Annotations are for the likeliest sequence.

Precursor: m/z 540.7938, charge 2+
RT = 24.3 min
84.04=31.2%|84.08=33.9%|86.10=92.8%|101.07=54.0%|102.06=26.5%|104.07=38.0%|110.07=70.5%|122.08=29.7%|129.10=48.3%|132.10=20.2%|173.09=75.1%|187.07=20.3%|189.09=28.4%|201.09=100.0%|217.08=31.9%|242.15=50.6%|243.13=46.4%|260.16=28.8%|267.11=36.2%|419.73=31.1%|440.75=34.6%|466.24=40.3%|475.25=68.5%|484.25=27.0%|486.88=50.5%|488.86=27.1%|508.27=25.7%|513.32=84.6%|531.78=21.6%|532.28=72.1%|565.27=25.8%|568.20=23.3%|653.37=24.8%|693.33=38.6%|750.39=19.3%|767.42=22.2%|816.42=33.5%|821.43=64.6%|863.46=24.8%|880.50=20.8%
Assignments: 84.04 is immonium E-18, 84.08 is immonium K-17, 86.10 is immonium L/I, 101.07 is immonium Q, 102.06 is immonium E, 110.07 is immonium H, 132.10 is y1, 173.09 is a2, 201.09 is b2, 242.15 is y2-18, 243.13 is y2-17, 260.16 is y2, 440.75 is y7(2+), 466.24 is b8-18(2+), 475.25 is b8(2+), 532.28 is p-17(2+), 565.27 is b5, 653.37 is y5, 693.33 is b6, 750.39 is y6-17, 767.42 is y6, 821.43 is b7, 880.50 is y7
Candidate sequences: {"AELNHQKQL": 0.99}
PTMs: none
Precursor error: +0.6 ppm
Matched intensity: 65%
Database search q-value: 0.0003
Protein's organism: Homo sapiens
Observed mass: 1079.573 Da
Stretches of unproven order: A1-E2

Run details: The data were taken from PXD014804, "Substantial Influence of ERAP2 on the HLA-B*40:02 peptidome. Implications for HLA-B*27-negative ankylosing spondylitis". The analysed material came from Homo sapiens. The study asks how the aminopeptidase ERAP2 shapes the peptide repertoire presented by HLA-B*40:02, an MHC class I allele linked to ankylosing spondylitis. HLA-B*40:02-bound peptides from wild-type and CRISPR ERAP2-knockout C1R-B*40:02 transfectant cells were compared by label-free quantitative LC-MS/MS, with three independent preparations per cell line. No protease was used to prepare these peptides. The mass spectrometer used was Q Exactive, with HCD as the fragmentation method.